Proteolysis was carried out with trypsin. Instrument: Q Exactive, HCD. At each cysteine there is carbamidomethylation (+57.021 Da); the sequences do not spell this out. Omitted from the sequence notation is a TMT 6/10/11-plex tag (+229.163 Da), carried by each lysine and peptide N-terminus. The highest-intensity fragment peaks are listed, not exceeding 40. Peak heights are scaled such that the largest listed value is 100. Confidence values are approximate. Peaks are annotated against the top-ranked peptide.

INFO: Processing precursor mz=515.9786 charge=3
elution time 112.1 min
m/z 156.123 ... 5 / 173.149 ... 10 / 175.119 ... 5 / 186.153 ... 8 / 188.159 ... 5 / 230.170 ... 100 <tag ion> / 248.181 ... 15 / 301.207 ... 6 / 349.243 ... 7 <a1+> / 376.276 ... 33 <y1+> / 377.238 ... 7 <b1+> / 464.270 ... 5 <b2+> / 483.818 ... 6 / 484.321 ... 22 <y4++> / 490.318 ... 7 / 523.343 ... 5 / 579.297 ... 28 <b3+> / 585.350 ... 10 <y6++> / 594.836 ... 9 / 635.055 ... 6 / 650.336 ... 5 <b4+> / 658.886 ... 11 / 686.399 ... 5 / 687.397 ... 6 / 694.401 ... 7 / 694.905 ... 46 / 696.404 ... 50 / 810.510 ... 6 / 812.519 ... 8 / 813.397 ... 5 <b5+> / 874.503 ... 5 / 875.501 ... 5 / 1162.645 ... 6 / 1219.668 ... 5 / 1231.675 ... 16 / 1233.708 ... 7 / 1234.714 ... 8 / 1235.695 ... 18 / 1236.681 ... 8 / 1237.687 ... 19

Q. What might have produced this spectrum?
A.
- FSDAYKK [high]